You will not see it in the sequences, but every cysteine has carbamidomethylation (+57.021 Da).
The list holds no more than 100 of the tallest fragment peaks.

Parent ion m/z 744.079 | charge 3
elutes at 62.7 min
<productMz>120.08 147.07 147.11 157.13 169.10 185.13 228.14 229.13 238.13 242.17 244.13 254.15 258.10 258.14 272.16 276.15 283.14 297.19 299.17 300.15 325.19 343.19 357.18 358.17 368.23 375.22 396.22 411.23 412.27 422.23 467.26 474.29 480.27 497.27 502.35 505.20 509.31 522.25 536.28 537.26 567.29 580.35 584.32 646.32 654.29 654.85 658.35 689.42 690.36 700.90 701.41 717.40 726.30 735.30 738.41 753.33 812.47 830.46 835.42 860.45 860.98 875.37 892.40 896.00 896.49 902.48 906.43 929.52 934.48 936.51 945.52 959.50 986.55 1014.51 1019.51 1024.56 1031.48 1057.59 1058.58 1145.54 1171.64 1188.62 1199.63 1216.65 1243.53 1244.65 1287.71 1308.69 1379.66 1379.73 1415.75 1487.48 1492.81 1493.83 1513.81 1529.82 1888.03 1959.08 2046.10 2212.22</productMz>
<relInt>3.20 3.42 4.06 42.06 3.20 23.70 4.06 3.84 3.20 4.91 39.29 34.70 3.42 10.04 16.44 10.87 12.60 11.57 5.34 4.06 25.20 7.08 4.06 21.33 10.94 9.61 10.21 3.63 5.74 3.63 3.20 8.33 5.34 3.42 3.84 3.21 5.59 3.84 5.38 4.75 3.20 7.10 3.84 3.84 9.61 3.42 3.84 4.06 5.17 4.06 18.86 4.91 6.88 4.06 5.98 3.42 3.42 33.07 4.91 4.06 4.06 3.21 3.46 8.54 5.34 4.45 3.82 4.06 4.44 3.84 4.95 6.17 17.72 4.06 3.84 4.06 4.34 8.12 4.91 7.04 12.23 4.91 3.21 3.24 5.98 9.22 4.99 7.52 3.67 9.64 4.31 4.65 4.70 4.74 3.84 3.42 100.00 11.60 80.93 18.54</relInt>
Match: ALSAPANLIAHNAGVEGAVVVEK
Estimated confidence: 0.99
Modified residues: none
Molecular formula: C98H164N28O31
Intensity explained: 61%
Bond coverage: 17 of 22
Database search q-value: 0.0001
Precursor neutral mass: 2229.215 Da
Residues whose order the peaks leave open: A1-L2, A6-L8, G17-V19
Ions assigned: 147.11 (y(1)), 157.13 (a(2)), 169.10 (internal AP), 185.13 (b(2)), 254.15 (b(3)-H2O), 258.14 (y(2)-H2O), 272.16 (b(3)), 276.15 (y(2)), 283.14 (internal PAN), 299.17 (internal ANL), 325.19 (b(4)-H2O), 343.19 (b(4)), 357.18 (internal AGVE), 375.22 (y(3)), 396.22 (internal PANL), 422.23 (b(5)-H2O), 474.29 (y(4)), 580.35 (internal PANLIA), 654.85 (y(13)++), 690.36 (y(14)++), 700.90 (b(15)++), 701.41 (y(7)), 738.41 (b(8)), 830.46 (y(8)), 896.00 (y(18)++), 929.52 (y(9)), 986.55 (y(10)), 1057.59 (y(11)), 1171.64 (y(12)), 1308.69 (y(13)), 1379.73 (y(14)), 1492.81 (y(15)), 1529.82 (b(16)), 1888.03 (y(19)), 1959.08 (y(20)), 2046.10 (y(21))

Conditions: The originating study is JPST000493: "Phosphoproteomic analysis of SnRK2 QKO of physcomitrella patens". The study looks for phosphoproteins that act downstream of SnRK2 protein kinases in abscisic acid (ABA) signalling in the moss Physcomitrella patens. Phosphoproteomes of a SnRK2 quadruple knockout mutant were measured by label-free LC-MS/MS, presumably alongside wild type. Sample details: organism: Physcomitrella patens. Enzyme used for proteolysis: trypsin. The instrument was TripleTOF 5600.